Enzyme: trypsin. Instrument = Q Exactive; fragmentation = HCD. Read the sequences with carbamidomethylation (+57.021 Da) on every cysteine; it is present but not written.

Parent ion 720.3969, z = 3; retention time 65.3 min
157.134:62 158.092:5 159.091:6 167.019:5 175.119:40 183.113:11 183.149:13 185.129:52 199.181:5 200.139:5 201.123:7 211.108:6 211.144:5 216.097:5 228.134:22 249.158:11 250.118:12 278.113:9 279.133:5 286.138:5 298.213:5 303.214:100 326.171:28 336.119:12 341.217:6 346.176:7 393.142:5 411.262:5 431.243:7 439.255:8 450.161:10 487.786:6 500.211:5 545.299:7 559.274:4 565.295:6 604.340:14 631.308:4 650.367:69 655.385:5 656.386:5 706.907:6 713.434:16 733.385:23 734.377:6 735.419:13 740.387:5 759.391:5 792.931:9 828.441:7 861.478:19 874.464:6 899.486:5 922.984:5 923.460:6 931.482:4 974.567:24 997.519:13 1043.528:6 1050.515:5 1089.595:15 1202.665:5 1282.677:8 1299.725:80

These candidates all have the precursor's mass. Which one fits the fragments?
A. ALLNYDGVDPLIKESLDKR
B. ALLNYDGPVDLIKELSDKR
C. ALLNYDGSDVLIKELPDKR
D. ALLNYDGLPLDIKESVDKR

ALLNYDGLPLDIKESVDKR, option D. Count the b and y ions that match: 9 for A, 9 for B, 9 for C and 20 for D.

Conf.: almost certain, 99%
Peak labels: 157.134 (a2+); 158.092 (y1-NH3+); 175.119 (y1+); 183.149 (internal-LP-CO); 185.129 (b2+); 200.139 (internal-LN-CO); 211.144 (internal-LP); 228.134 (internal-LN); 250.118 (internal-NY-CO); 278.113 (internal-NY); 286.138 (internal-DGL); 298.213 (b3+); 303.214 (y2+); 326.171 (internal-PLD); 336.119 (internal-YDG); 341.217 (internal-LLN); 393.142 (internal-NYD); 431.243 (y7++); 439.255 (internal-LPLD); 450.161 (internal-NYDG); 487.786 (y8++); 545.299 (y9++); 604.340 (y5+); 650.367 (y11++); 706.907 (y12++); 733.385 (y6+); 735.419 (y13++); 792.931 (y14++); 861.478 (y7+); 874.464 (y15++); 931.482 (y16++); 974.567 (y8+); 1089.595 (y9+); 1202.665 (y10+); 1299.725 (y11+)